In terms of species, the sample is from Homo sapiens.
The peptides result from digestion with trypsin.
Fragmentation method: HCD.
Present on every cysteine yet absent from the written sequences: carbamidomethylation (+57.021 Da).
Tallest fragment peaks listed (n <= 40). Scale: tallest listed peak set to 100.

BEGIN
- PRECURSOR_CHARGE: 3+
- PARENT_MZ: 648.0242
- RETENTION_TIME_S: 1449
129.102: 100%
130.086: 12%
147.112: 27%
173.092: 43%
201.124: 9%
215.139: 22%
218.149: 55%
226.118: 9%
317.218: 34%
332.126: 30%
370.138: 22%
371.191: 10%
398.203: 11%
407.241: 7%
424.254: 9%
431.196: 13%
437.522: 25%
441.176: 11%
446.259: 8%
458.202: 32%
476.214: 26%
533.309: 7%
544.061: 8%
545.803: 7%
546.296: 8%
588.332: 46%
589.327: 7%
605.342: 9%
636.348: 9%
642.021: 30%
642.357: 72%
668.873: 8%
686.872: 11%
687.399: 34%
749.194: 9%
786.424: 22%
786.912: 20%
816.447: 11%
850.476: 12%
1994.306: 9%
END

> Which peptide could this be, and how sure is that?
ELKAQKADKNEVAAEVAK (99%)

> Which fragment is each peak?
y1-H2O = 129.10 | y2 = 218.15 | y6 = 588.33 | y3 = 317.22 | y7 = 687.40 | p-H2O³⁺ = 642.02 | y1 = 147.11 | a2 = 215.14 | y15²⁺ = 786.42 | y16²⁺ = 850.48 | y1-NH3 = 130.09 | y13²⁺ = 686.87 | y8 = 816.45 | internal EVAA = 371.19 | y2-NH3 = 201.12 | b4-H2O = 424.25 | y4 = 446.26